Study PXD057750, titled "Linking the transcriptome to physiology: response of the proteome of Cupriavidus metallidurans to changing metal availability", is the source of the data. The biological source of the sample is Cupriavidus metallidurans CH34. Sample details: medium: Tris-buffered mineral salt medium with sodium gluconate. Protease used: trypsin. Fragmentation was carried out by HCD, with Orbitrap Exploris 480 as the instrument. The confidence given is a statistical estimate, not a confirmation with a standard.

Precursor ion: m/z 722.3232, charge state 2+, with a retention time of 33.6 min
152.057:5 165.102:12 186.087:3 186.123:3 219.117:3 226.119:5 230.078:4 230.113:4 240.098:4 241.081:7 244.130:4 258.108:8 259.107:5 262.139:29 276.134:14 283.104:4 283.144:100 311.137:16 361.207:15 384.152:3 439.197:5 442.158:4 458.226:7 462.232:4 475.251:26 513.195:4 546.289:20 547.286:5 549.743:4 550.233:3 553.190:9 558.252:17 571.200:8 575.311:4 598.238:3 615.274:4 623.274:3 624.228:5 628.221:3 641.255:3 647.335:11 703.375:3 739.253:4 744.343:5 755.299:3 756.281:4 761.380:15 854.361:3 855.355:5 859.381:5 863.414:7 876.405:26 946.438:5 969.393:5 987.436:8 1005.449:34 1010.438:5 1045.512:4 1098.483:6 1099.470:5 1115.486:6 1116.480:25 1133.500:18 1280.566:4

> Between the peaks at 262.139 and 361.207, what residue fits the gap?
For a gap of 99.068, the match is valine (V), with residue mass 99.068.

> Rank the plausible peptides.
YFQEDNTANVDK
Estimated confidence: confident, 99%

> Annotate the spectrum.
- AN internal, 186.09
- DN internal, 230.08
- QE-CO internal, 230.11
- QE-H2O internal, 240.10
- y2-H2O, 244.13
- QE internal, 258.11
- y2, 262.14
- FQ internal, 276.13
- a2, 283.14
- b2, 311.14
- y3, 361.21
- b3, 439.20
- y4-NH3, 458.23
- y4, 475.25
- y5, 546.29
- b4-H2O, 550.23
- y10-H2O^2, 558.25
- y6, 647.34
- y7-NH3, 744.34
- y7, 761.38
- y8-NH3, 859.38
- y8, 876.41
- b8, 969.39
- y9-H2O, 987.44
- y9, 1005.45
- y10-H2O, 1115.49
- y10-NH3, 1116.48
- y10, 1133.50
- y11, 1280.57

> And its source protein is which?
Inosine-5'-monophosphate dehydrogenase (guaB, Q1LND2), residues 400 to 411.

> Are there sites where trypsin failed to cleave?
No missed cleavages.

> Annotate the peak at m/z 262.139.
The peak at m/z 262.139 is the ion y2, which here means the last 2 residues (DK), charge 1+.